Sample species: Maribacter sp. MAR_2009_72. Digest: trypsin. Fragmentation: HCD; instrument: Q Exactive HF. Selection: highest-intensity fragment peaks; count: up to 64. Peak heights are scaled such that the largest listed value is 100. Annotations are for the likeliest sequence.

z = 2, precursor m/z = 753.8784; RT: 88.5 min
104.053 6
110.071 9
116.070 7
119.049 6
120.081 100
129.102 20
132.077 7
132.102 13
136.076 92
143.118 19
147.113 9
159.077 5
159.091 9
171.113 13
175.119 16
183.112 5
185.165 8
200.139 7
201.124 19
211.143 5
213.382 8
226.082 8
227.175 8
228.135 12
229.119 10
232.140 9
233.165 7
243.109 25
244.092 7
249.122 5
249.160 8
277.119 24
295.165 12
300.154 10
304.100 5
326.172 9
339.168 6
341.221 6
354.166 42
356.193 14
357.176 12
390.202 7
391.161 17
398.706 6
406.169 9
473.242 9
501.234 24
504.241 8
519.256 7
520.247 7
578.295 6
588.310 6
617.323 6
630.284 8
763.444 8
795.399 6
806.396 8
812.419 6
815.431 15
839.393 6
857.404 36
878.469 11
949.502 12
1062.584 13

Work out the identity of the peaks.
y1 132.10, y2 295.17, b3 354.17, b4 501.23, b5 630.28, b7 857.40, y4-H2O 519.26, y4-NH3 520.25, b7-H2O 839.39, a3 326.17, a4 473.24, internal NI-CO 200.14, internal EN-H2O 226.08, internal II 227.18, internal NI 228.14, internal NQ 243.11, internal EN 244.09, internal FE-CO 249.12, internal FE 277.12, internal ENI-H2O 339.17, internal NII 341.22, internal INQ 356.19, internal ENI 357.18, internal ELF 390.20, internal FEN 391.16, internal NQY 406.17, immonium F 120.08, immonium Y 136.08

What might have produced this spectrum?
[-17.0265]-QELFENIINQYI
Chance of being right: 0.99

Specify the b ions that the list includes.
b3, b4, b5 and b7.

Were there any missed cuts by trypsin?
Zero missed sites.

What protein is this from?
Xylose isomerase (xylA, A0ABY0U5Z1, Maribacter dokdonensis), residues 427 to 438; number of other genes with the same peptide: 1.

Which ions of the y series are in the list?
y1 and y2.